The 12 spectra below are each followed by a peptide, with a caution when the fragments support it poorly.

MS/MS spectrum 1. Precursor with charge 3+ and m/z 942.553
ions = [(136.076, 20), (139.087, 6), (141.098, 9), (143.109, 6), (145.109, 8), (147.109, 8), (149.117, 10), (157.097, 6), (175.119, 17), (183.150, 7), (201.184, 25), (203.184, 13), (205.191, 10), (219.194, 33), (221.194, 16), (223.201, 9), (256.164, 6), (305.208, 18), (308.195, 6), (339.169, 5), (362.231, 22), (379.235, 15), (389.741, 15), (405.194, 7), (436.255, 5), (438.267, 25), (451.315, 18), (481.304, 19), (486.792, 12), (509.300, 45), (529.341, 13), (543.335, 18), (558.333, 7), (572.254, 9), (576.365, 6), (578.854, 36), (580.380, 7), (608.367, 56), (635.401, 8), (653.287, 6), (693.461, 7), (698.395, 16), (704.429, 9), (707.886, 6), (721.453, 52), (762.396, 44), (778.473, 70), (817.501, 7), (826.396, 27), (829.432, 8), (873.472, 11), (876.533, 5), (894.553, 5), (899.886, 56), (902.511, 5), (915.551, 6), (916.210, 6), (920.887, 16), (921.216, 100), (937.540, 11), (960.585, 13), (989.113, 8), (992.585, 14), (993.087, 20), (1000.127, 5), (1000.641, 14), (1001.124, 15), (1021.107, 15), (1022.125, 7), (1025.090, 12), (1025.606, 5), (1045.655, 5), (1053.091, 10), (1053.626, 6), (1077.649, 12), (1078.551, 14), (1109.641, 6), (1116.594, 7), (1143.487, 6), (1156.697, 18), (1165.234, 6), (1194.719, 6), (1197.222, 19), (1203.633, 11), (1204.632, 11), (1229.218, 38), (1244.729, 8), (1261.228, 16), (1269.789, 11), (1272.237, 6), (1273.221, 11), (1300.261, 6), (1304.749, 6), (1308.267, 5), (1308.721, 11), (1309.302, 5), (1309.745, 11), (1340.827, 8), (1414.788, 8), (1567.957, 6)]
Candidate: [iTRAQ8plex]-GFVLGPPIALALNK[iTRAQ8plex]PFIM[Oxidation]M[Oxidation]R (confidence 99%)
Intensity explained: 39%
Taxon: Phaeodactylum tricornutum
Measured neutral mass: 2824.637 Da
Ion assignments: 175.119: y1, 256.164: int(ALA), 308.195: int(PPI), 362.231: b1, 379.235: int(PPIA), 405.194: y6-NH3(2+), 481.304: a2, 509.300: b2, 580.380: a3, 608.367: b3, 693.461: a4, 721.453: b4, 762.396: y6-CH4SO, 778.473: b5, 826.396: y6, 921.216: parent-CH4SO(3+), 1000.641: b14(2+), 1053.091: y16(2+), 1109.641: y17(2+), 1156.697: b9, 1269.789: b10, 1340.827: b11, 1567.957: b13

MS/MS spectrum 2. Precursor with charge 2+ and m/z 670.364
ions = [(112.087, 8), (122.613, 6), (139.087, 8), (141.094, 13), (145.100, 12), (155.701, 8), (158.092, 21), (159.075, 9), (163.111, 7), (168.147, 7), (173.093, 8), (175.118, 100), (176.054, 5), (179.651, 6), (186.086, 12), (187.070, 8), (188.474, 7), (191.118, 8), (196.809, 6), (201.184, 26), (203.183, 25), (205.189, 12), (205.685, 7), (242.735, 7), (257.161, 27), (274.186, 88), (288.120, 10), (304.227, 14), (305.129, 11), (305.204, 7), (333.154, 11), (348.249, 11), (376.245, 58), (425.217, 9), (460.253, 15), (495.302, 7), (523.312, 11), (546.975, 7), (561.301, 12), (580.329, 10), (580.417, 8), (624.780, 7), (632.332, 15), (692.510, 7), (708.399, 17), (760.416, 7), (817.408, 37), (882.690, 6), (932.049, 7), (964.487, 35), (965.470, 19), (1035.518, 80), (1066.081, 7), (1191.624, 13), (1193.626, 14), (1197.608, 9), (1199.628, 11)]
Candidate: [iTRAQ8plex]-AFGQATGEVR (confidence 99%)
Intensity explained: 55%
Taxon: Phaeodactylum tricornutum
Measured neutral mass: 1338.713 Da
Ion assignments: 112.087: Imm-R-NH3, 158.092: y1-NH3, 159.075: int(TG), 173.093: int(AT), 175.118: y1, 186.086: int(GQ), 187.070: int(GE), 257.161: y2-NH3, 274.186: y2, 288.120: int(TGE), 333.154: int(FGQ), 348.249: a1, 376.245: b1, 460.253: y4, 523.312: b2, 561.301: y5, 580.329: b3, 632.332: y6, 708.399: b4, 817.408: y8, 964.487: y9

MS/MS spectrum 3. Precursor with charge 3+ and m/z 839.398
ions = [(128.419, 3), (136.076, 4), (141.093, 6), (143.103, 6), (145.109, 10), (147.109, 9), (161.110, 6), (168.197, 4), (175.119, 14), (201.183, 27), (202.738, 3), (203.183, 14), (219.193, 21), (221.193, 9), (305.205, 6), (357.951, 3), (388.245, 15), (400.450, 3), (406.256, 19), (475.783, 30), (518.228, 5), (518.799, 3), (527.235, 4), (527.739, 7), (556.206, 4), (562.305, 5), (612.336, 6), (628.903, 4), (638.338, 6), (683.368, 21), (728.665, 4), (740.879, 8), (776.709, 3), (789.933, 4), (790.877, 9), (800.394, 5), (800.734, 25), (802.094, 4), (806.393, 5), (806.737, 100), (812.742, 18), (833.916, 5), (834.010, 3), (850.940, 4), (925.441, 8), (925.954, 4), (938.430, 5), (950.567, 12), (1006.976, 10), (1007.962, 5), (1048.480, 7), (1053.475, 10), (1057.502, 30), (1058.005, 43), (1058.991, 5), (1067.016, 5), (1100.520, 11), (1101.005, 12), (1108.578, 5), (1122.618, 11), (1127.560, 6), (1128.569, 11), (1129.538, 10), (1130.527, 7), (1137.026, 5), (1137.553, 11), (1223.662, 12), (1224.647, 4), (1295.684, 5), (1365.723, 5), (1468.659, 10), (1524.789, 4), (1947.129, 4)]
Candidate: [iTRAQ8plex]-TYS[Phospho]NADDAATGDSQQK[iTRAQ8plex]R (confidence 98%)
Intensity explained: 39%
Taxon: Phaeodactylum tricornutum
Measured neutral mass: 2515.172 Da
Ion assignments: 136.076: Imm-Y, 175.119: y1, 406.256: b1, 475.783: y5(2+), 612.336: y8(2+), 638.338: b3-H3PO4, 683.368: y10(2+), 740.879: y11(2+), 806.737: parent-H3PO4(3+), 833.916: y13(2+), 925.441: y15-H3PO4(2+), 950.567: y5, 1006.976: y16-H3PO4(2+), 1053.475: b7-H3PO4, 1122.618: y7, 1223.662: y8, 1365.723: y10, 1468.659: b12-H3PO4

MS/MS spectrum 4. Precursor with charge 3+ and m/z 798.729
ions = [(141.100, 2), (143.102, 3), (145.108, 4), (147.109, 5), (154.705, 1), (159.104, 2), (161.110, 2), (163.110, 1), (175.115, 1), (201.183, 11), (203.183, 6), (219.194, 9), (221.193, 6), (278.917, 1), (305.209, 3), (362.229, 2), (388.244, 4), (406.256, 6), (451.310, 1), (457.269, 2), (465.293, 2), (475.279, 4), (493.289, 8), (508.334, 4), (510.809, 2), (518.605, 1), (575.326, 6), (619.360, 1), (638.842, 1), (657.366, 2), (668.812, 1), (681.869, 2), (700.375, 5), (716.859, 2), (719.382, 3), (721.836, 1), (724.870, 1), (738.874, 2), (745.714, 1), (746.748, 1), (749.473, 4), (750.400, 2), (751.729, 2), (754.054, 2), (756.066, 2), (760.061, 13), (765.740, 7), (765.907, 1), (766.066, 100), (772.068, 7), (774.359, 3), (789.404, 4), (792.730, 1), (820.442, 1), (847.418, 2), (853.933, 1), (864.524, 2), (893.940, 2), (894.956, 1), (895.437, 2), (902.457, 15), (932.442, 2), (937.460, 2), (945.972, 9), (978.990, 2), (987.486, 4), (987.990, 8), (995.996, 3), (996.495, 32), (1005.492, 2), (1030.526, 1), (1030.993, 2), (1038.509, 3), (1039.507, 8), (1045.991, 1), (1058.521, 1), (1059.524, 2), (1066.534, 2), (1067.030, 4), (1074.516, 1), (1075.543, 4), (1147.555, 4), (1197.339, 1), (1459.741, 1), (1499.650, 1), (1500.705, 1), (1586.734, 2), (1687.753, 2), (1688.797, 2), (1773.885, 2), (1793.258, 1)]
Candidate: [iTRAQ8plex]-TSPETNS[Phospho]GSERDLQGK[iTRAQ8plex] (confidence 60%); alternatively [iTRAQ8plex]-TSPETNSGS[Phospho]ERDLQGK[iTRAQ8plex] (confidence 35%)
Taxon: Phaeodactylum tricornutum
Measured neutral mass: 2393.165 Da
Ion assignments for the leading candidate: 305.209: tag ion, 406.256: b1, 451.310: y1, 465.293: a2, 475.279: b2-H2O, 493.289: b2, 508.334: y2, 510.809: y6(2+), 575.326: y7(2+), 619.360: y3-NH3, 638.842: y9-NH3(2+), 681.869: y10-H3PO4(2+), 716.859: b11-H3PO4(2+), 719.382: b4, 721.836: y10-H2O(2+), 738.874: y11-H3PO4(2+), 749.473: y4, 766.066: parent-H3PO4(3+), 774.359: b12-H3PO4(2+), 789.404: y12-H3PO4(2+), 792.730: parent-H2O(3+), 820.442: b5, 853.933: y13-H3PO4(2+), 864.524: y5, 902.457: y14-H3PO4(2+), 945.972: y15-H3PO4(2+), 1147.555: b9-H3PO4

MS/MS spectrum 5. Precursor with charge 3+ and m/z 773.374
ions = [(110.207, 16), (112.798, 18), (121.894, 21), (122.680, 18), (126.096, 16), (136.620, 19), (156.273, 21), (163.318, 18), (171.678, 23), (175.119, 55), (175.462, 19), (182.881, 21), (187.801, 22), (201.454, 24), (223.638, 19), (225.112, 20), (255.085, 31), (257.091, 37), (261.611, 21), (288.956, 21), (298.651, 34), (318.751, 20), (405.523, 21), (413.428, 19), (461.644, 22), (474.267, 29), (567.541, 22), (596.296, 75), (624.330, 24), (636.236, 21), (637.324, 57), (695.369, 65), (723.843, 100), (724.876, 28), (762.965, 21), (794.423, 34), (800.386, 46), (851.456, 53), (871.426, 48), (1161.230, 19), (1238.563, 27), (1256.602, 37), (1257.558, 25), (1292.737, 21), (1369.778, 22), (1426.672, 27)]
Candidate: [iTRAQ8plex]-SGM[Oxidation]VVGLGTGS[Phospho]TAYYAVER (confidence 45%); alternatively [iTRAQ8plex]-SGM[Oxidation]VVGLGT[Phospho]GSTAYYAVER (confidence 35%); alternatively [iTRAQ8plex]-SGM[Oxidation]VVGLGTGST[Phospho]AYYAVER (confidence 15%)
Taxon: Phaeodactylum tricornutum
Measured neutral mass: 2317.100 Da
Ion assignments for the leading candidate: 175.119: y1, 474.267: y4, 596.296: b3, 637.324: y5, 695.369: b4, 794.423: b5, 800.386: y6, 851.456: b6, 871.426: y7, 1256.602: y12-H3PO4, 1426.672: y14-H3PO4

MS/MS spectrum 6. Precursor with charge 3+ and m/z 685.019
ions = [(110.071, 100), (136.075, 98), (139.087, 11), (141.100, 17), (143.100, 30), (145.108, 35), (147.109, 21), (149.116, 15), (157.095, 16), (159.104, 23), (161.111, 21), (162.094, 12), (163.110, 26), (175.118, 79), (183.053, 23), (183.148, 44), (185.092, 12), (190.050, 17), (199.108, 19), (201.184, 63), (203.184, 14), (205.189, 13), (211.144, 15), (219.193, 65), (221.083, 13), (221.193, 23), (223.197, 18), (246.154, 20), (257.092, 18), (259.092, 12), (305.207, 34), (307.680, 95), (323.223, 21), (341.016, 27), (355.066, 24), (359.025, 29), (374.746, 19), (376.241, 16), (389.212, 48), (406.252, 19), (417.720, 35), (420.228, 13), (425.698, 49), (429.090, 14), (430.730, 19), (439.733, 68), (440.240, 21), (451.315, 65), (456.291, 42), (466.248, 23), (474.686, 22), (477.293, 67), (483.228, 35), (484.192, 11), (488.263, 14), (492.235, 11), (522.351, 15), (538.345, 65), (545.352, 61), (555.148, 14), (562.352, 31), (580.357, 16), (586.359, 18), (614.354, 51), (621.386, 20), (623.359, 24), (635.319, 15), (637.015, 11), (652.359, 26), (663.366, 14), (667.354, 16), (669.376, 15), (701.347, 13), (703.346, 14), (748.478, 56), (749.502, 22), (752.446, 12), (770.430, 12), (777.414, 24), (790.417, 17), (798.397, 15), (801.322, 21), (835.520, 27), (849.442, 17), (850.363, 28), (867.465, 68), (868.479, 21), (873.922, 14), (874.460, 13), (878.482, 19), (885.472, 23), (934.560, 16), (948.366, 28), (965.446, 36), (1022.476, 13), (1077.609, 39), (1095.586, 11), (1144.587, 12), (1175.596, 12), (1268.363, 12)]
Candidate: [iTRAQ8plex]-TAHYTPLPTGSS[Phospho]PLAR (confidence 85%); alternatively [iTRAQ8plex]-TAHYTPLPTGS[Phospho]SPLAR (confidence 10%)
Intensity explained: 39%
Taxon: Phaeodactylum tricornutum
Measured neutral mass: 2052.035 Da
Ion assignments for the leading candidate: 110.071: Imm-H, 136.075: Imm-Y, 175.118: y1, 246.154: y2, 307.680: b3(2+), 389.212: b4(2+), 425.698: y8-H2O(2+), 430.730: b5-H2O(2+), 439.733: b5(2+), 456.291: y4, 477.293: b2, 483.228: y9(2+), 488.263: b6(2+), 586.359: a3, 614.354: b3, 652.359: parent-H3PO4(3+), 663.366: b10-H2O(2+), 669.376: y7-H3PO4, 770.430: y8-H3PO4, 777.414: b4, 867.465: y9-H3PO4, 878.482: b5, 965.446: y9, 1077.609: y11-H3PO4, 1175.596: y11

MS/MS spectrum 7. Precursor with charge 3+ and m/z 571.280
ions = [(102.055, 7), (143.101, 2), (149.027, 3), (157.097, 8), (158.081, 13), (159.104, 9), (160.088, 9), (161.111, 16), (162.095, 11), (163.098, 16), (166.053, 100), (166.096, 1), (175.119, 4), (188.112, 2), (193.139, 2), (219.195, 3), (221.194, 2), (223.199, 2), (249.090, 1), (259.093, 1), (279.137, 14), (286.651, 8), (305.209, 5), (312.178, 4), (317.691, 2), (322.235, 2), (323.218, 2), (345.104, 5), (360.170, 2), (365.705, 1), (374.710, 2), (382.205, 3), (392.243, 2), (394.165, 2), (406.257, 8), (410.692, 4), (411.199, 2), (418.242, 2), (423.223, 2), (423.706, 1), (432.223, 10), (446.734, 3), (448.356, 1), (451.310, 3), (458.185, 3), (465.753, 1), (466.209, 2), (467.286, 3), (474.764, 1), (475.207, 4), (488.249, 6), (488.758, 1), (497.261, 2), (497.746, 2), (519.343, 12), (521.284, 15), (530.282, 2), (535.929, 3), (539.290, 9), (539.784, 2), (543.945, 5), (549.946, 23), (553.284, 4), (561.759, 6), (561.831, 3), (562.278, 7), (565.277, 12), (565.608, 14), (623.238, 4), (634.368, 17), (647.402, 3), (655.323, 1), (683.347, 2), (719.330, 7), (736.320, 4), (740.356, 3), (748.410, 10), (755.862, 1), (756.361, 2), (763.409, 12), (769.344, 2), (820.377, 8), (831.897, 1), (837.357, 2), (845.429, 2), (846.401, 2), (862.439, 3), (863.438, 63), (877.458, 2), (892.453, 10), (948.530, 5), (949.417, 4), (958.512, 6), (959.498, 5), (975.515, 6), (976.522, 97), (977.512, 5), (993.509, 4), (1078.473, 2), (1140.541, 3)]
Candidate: [iTRAQ8plex]-SELEETM[Oxidation]PYHR (confidence 99%)
Intensity explained: 23%
Taxon: Phaeodactylum tricornutum
Measured neutral mass: 1710.818 Da
Ion assignments: 102.055: Imm-E, 175.119: y1, 286.651: y4(2+), 312.178: y2, 360.170: y5(2+), 392.243: b1, 410.692: y6(2+), 466.209: y7-H2O(2+), 475.207: y7(2+), 521.284: b2, 549.946: parent-CH4SO(3+), 565.277: parent-H2O(3+), 565.608: parent-NH3(3+), 634.368: b3, 719.330: y5, 763.409: b4, 820.377: y6, 892.453: b5, 949.417: y7, 993.509: b6, 1078.473: y8, 1140.541: b7

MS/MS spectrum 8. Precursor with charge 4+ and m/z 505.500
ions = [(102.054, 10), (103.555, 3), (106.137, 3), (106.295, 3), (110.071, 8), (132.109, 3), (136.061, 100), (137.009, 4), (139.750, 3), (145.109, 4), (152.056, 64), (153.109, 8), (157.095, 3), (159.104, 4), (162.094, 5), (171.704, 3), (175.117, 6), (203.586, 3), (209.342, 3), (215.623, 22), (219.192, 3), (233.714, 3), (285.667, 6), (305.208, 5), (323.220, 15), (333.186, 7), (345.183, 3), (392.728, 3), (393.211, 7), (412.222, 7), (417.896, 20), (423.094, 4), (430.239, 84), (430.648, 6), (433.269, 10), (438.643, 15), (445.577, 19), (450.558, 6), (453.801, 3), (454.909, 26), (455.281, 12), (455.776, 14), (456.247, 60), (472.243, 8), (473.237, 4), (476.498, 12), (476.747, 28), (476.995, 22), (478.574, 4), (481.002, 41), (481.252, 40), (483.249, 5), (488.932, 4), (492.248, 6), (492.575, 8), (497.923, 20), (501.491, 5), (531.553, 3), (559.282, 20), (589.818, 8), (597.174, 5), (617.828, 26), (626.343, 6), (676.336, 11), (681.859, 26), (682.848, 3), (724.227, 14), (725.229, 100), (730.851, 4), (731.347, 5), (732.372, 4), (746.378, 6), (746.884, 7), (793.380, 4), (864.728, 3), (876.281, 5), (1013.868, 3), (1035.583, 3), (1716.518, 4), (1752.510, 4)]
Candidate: [iTRAQ8plex]-AGHGRVPS[Phospho]EGQEPSAR (confidence 90%)
Intensity explained: 31%
Taxon: Phaeodactylum tricornutum
Measured neutral mass: 2017.971 Da
Ion assignments: 102.054: Imm-E, 110.071: Imm-H, 175.117: y1, 215.623: y4(2+), 285.667: b3(2+), 333.186: y3, 430.239: y4, 433.269: b2, 481.002: parent-H3PO4(4+), 481.252: parent-H3PO4(4+) isotope, 559.282: y5, 617.828: b10-H3PO4(2+), 676.336: y13-H3PO4(2+), 681.859: b11-H3PO4(2+), 730.851: b11(2+), 731.347: b11(2+) isotope, 746.378: b12-H3PO4(2+), 746.884: b12-H3PO4(2+) isotope

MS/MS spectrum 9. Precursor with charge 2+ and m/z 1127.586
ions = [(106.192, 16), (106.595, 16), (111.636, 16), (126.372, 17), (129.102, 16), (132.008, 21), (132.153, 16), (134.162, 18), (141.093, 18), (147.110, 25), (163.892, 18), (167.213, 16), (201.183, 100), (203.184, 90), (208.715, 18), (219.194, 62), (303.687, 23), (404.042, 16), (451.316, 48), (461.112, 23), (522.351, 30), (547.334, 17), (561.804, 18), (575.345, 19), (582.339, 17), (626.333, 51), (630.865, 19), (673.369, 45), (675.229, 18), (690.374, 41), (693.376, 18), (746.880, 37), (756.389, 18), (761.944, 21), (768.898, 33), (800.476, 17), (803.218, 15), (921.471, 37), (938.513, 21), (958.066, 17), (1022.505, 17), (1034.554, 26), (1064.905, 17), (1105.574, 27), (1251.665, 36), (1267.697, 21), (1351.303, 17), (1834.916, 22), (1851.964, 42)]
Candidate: [iTRAQ8plex]-NRDTFLAETAS[Phospho]AAAK[iTRAQ8plex] (confidence 90%); alternatively [iTRAQ8plex]-NRDTFLAET[Phospho]ASAAAK[iTRAQ8plex] (confidence 5%)
Intensity explained: 31%
Taxon: Phaeodactylum tricornutum
Measured neutral mass: 2253.157 Da
Ion assignments for the leading candidate: 451.316: y1, 522.351: y2, 561.804: b7(2+), 626.333: b8(2+), 673.369: b3-NH3, 690.374: b3, 746.880: b11-H3PO4(2+), 921.471: b5-NH3, 938.513: b5, 1034.554: b6-NH3, 1105.574: b7-NH3, 1251.665: b8

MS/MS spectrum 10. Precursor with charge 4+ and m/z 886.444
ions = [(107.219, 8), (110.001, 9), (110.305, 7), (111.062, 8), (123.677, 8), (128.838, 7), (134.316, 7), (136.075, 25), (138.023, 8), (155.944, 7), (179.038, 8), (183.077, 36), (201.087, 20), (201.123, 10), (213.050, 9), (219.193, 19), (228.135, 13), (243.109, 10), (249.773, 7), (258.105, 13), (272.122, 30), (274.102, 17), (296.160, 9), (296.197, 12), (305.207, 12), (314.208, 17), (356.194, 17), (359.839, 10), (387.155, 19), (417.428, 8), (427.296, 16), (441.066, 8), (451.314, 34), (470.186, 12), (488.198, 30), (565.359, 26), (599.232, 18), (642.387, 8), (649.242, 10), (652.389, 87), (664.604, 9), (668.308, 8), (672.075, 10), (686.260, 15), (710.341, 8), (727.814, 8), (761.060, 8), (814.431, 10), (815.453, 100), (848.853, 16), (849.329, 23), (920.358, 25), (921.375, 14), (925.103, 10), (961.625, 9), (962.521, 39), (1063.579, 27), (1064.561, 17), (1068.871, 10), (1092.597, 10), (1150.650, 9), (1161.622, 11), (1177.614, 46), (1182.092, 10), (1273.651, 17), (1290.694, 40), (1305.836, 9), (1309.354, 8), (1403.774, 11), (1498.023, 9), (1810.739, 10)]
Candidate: [Acetyl]-SAADTESYAFSADINQLLSLIINTFYSNK[iTRAQ8plex] (confidence 99%)
Intensity explained: 67%
Taxon: Phaeodactylum tricornutum
Measured neutral mass: 3541.747 Da
Ion assignments: 136.075: Imm-Y, 183.077: b2-H2O, 201.087: b2, 201.123: int(LS), 228.135: int(IN), 243.109: int(NQ), 258.105: int(AAD), 272.122: b3, 274.102: int(SAD), 296.197: int(LLS-H2O), 314.208: int(LLS), 356.194: int(INQ), 387.155: b4, 451.314: y1, 470.186: b5-H2O, 488.198: b5, 565.359: y2, 599.232: b6-H2O, 652.389: y3, 686.260: b7-H2O, 815.453: y4, 849.329: b8-H2O, 920.358: b9-H2O, 962.521: y5, 1063.579: y6, 1150.650: y17(2+), 1177.614: y7, 1273.651: y8-NH3, 1290.694: y8, 1403.774: y9

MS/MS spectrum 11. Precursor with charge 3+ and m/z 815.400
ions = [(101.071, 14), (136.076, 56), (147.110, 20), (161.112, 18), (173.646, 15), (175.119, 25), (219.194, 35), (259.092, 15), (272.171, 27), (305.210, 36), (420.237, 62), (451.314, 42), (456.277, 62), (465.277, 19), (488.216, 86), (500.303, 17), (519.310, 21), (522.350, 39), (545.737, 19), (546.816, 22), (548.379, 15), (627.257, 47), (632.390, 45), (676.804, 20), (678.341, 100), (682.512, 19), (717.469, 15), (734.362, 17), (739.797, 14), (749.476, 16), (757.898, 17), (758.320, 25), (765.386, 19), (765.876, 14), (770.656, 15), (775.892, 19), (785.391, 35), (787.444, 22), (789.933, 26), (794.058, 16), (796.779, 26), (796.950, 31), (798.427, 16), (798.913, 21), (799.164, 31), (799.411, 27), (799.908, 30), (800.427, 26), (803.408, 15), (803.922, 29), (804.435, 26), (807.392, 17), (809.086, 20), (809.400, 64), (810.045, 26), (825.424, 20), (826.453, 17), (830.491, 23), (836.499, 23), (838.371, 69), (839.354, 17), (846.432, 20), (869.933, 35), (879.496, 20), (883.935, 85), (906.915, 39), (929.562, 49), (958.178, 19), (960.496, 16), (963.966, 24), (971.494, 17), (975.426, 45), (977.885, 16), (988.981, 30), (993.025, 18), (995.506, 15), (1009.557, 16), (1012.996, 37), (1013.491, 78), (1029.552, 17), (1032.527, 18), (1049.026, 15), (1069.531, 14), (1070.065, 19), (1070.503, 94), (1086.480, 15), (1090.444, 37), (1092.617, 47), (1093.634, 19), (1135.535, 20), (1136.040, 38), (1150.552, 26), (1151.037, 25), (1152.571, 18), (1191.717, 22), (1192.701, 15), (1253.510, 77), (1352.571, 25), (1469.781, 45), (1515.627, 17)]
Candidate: [iTRAQ8plex]-DVLPTVYVYDHC[Carbamidomethyl]PFC[Carbamidomethyl]VR (confidence 99%)
Intensity explained: 46%
Taxon: Phaeodactylum tricornutum
Measured neutral mass: 2443.178 Da
Ion assignments: 136.076: Imm-Y, 175.119: y1, 305.210: tag ion, 420.237: b1, 488.216: y7(2+), 519.310: b2, 545.737: y8(2+), 627.257: y9(2+), 632.390: b3, 676.804: y10(2+), 678.341: y5, 758.320: y11(2+), 803.922: b11(2+), 809.400: parent-H2O(3+), 830.491: b5, 838.371: y6, 883.935: b12(2+), 906.915: y14(2+), 929.562: b6, 975.426: y7, 1012.996: y16(2+), 1013.491: y16(2+) isotope, 1090.444: y8, 1092.617: b7, 1135.535: b16(2+), 1136.040: b16(2+) isotope, 1253.510: y9, 1352.571: y10, 1469.781: b10, 1515.627: y11

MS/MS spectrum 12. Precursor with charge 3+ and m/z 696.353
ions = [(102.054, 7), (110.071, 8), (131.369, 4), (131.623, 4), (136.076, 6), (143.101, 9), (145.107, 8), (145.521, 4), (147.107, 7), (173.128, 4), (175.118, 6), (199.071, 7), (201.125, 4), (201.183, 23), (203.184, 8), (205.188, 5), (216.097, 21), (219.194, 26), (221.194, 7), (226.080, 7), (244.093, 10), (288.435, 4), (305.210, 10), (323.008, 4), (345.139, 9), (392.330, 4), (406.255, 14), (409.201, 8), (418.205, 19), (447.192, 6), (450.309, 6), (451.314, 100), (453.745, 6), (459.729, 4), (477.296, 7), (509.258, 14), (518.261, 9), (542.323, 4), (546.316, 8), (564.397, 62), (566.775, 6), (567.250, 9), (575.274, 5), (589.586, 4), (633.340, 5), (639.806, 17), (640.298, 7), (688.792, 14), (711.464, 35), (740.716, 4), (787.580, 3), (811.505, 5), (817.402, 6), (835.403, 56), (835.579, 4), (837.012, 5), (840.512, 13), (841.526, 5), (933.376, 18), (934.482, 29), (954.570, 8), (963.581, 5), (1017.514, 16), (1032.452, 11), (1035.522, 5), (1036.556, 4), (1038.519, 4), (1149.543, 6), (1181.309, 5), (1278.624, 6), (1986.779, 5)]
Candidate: [iTRAQ8plex]-TAS[Phospho]SSDVTNEFLK[iTRAQ8plex] (confidence 55%); alternatively [iTRAQ8plex]-TASS[Phospho]SDVTNEFLK[iTRAQ8plex] (confidence 25%); alternatively [iTRAQ8plex]-TASSS[Phospho]DVTNEFLK[iTRAQ8plex] (confidence 15%)
Taxon: Phaeodactylum tricornutum
Measured neutral mass: 2086.037 Da
Ion assignments for the leading candidate: 102.054: Imm-E, 216.097: int(TN), 226.080: int(NE-H2O), 244.093: int(NE), 305.210: tag ion, 345.139: int(TNE), 406.255: b1, 451.314: y1, 477.296: b2, 546.316: b3-H3PO4, 564.397: y2, 633.340: b4-H3PO4, 711.464: y3, 835.403: b6-H3PO4, 840.512: y4, 933.376: b6, 934.482: b7-H3PO4, 954.570: y5, 1032.452: b7, 1035.522: b8-H3PO4, 1149.543: b9-H3PO4, 1278.624: b10-H3PO4

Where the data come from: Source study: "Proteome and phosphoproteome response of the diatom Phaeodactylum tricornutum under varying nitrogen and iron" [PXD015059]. The sample was prepared from Phaeodactylum tricornutum. The proteins had been digested by trypsin. The mass spectrometer used for acquisition was LTQ Orbitrap Velos.